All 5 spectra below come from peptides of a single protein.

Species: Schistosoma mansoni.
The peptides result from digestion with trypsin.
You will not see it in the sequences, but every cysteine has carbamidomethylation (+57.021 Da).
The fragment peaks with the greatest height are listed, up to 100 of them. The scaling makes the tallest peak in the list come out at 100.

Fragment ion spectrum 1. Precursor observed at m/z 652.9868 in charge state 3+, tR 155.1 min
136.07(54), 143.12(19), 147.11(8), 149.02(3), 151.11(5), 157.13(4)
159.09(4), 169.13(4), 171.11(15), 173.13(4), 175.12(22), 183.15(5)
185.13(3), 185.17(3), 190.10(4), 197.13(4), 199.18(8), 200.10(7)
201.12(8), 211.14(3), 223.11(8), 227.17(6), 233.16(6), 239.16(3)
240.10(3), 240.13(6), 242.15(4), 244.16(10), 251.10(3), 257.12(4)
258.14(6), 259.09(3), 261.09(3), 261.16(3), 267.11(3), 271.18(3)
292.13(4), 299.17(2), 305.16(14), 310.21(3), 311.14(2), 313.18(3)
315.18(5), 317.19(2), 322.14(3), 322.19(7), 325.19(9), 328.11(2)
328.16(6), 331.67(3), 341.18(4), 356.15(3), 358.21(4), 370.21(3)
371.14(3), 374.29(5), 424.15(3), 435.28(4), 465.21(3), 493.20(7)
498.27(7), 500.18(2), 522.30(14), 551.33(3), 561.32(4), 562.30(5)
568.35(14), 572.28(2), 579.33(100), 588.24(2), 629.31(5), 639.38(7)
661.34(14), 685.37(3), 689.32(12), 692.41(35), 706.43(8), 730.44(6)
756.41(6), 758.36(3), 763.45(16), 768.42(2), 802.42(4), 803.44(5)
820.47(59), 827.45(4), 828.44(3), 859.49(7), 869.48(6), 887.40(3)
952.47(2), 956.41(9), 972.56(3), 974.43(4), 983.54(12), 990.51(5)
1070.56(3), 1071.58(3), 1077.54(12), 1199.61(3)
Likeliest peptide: AVAQQMEESYGALGSIFR - 99%
Fragment assignments:
immonium Y	136.07
a2	143.12
int. AL-CO	157.13
b2	171.11
int. SI-CO	173.13
y1	175.12
int. AL	185.13
int. AQ	200.10
int. SI	201.12
int. SY-CO	223.11
int. IF-CO	233.16
int. LGS-H2O	240.13
b3	242.15
int. SY	251.10
int. QQ	257.12
int. LGS	258.14
int. EE	259.09
int. ME	261.09
int. IF	261.16
int. YGA	292.13
int. VAQ	299.17
y2-NH3	305.16
y2	322.19
int. AQQ	328.16
b4	370.21
y3	435.28
b5	498.27
y4	522.30
y5-H2O	561.32
y5-NH3	562.30
y5	579.33
b6	629.31
y6	692.41
b7	758.36
y7	763.45
y8-NH3	803.44
y8	820.47
b8	887.40
b9-H2O	956.41
b9	974.43
y9	983.54
y10	1070.56
y11	1199.61
Apparently also in the isolation window: VAPEEHPVLLTEAPLNPK, charge 3, m/z 652.02; its peaks: y1 147.11, y2 244.16, y3 358.21, y5 568.35, y6 639.38, y7 768.42, y8 869.48

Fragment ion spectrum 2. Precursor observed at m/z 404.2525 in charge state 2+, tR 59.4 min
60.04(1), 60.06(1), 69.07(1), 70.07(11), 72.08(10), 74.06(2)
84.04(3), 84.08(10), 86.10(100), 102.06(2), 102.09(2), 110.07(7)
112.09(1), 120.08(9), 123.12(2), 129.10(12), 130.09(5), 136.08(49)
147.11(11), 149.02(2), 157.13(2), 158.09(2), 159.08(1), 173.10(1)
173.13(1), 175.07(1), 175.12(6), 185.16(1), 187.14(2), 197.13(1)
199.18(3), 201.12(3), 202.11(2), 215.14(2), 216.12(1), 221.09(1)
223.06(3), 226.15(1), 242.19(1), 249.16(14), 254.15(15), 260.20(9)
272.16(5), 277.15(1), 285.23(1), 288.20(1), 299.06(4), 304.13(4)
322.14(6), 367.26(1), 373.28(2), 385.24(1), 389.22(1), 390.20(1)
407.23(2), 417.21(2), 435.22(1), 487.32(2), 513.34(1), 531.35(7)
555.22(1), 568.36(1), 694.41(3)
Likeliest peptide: LYGTLLK - 99%
Fragment assignments:
immonium T	74.06
immonium K-NH3	84.08
immonium L/I	86.10
y1-H2O	129.10
y1-NH3	130.09
immonium Y	136.08
y1	147.11
int. GT	159.08
int. TL-CO	187.14
int. TL-H2O	197.13
int. TL	215.14
int. YG	221.09
y2-H2O	242.19
a2	249.16
int. GTL-H2O	254.15
y2	260.20
int. GTL	272.16
b2	277.15
int. YGT-H2O	304.13
int. YGT	322.14
y3	373.28
int. GTLL	385.24
a4	407.23
b4-H2O	417.21
b4	435.22
y5-H2O	513.34
y5	531.35
y6	694.41

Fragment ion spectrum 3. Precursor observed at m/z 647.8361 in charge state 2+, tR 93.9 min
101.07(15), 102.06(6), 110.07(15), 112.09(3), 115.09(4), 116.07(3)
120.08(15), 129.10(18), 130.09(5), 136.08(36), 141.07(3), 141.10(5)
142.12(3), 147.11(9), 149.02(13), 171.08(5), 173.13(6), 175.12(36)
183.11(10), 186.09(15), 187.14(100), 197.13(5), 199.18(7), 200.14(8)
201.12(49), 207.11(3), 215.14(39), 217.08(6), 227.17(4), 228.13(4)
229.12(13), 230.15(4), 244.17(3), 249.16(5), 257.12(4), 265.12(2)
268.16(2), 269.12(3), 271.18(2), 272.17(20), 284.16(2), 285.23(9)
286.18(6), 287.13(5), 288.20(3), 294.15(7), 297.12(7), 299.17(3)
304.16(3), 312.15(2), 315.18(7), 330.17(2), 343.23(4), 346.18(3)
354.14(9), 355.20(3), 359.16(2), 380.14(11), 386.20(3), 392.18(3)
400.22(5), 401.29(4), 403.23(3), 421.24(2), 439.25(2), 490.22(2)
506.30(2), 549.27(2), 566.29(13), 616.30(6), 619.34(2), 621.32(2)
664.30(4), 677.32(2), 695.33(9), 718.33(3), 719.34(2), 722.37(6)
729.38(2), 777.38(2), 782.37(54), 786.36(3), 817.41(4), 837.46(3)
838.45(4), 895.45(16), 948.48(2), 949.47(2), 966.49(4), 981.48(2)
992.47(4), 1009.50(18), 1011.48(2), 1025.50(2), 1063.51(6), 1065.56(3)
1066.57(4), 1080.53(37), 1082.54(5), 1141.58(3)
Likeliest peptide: TLANISEYVER - 99%
Fragment assignments:
immonium E	102.06
immonium R-NH3	112.09
immonium Y	136.08
int. IS-CO	173.13
y1	175.12
int. IS-H2O	183.11
int. AN	186.09
a2	187.14
b2-H2O	197.13
int. NI-CO	200.14
int. IS	201.12
b2	215.14
int. SE	217.08
int. NI	228.13
int. VE	229.12
b3-H2O	268.16
b3	286.18
y2-NH3	287.13
int. LAN	299.17
y2	304.16
int. ISE-H2O	312.15
int. ISE	330.17
int. SEY	380.14
y3-NH3	386.20
int. EYV	392.18
b4	400.22
y3	403.23
y4-NH3	549.27
y4	566.29
y5-H2O	677.32
y5	695.33
b7	729.38
y6	782.37
y7	895.45
y8-NH3	992.47
y8	1009.50
y9-NH3	1063.51
y9	1080.53

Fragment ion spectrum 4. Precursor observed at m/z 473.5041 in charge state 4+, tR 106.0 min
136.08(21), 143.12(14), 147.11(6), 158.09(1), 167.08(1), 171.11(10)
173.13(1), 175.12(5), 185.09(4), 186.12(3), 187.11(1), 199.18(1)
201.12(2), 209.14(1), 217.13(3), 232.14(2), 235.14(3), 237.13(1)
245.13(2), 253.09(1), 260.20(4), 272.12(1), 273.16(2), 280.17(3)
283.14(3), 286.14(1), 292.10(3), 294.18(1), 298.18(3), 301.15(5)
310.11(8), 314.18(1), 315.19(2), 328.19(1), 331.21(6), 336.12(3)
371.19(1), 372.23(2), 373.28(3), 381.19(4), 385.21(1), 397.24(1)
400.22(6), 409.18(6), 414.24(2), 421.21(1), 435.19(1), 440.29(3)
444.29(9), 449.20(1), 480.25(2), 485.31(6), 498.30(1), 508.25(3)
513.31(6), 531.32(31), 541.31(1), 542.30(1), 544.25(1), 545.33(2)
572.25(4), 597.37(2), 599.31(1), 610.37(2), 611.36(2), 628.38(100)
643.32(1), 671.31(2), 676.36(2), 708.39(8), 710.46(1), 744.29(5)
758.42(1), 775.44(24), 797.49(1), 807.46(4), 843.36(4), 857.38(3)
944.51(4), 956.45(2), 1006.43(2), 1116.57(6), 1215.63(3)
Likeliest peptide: GKDVLYVGDHVYGDILK - 99%
Fragment assignments:
immonium Y	136.08
y1	147.11
b2	186.12
y2	260.20
int. VGD	272.12
a3	273.16
b3-H2O	283.14
int. GDI	286.14
b3	301.15
int. GDH	310.11
int. DVL	328.19
int. YGD	336.12
a4	372.23
y3	373.28
b4	400.22
int. VGDH	409.18
int. YVGD	435.19
int. YGDI	449.20
a5	485.31
b5	513.31
y5	545.33
y11-H2O^2	599.31
b6	676.36
y6	708.39
y7	807.46
y8	944.51
y10	1116.57
y11	1215.63

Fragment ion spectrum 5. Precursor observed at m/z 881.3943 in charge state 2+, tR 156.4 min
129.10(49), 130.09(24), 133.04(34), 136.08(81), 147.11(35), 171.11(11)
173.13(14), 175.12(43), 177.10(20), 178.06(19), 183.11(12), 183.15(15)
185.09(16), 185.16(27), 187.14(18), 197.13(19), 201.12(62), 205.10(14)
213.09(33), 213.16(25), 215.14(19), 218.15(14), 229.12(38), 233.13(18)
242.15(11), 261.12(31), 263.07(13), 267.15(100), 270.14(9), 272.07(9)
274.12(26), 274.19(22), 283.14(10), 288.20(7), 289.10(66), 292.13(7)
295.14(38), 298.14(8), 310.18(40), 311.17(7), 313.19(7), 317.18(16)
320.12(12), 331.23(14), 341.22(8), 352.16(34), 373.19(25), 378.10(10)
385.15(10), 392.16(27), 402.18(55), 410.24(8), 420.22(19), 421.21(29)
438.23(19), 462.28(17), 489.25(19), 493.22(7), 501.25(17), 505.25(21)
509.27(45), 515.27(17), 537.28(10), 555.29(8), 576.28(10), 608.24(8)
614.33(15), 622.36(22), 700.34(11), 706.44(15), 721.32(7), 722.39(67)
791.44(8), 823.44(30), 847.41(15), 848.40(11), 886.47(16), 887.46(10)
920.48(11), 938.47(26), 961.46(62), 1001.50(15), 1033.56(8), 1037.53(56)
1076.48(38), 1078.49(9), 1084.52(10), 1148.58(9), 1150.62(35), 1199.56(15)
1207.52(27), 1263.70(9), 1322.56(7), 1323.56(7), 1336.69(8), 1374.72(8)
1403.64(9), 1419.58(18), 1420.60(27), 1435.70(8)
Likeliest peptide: FFGFDM[Oxidation]DYTLAQYK - 99%
Fragment assignments:
y1-H2O	129.10
y1-NH3	130.09
immonium Y	136.08
y1	147.11
a2	267.15
b2	295.14
y2	310.18
int. LAQ	313.19
int. GFD	320.12
b3	352.16
int. DM[Oxidation]D	378.10
y3-H2O	420.22
y3-NH3	421.21
y3	438.23
y8^2	501.25
y4	509.27
y5	622.36
y7	886.47
y8	1001.50
y9-CH4SO	1084.52
y10-CH4SO	1199.56
y12-CH4SO	1403.64

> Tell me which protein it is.
Putative cytosolic purine 5-nucleotidase (A0A3Q0KP95).

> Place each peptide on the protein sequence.
FFGFDMDYTLAQYK (39-52), LYGTLLK (96-102), TLANISEYVER (207-217), GKDVLYVGDHVYGDILK (330-346), AVAQQMEESYGALGSIFR (412-429).

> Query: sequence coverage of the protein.
Residue count: 67 covered of 546 total (12%).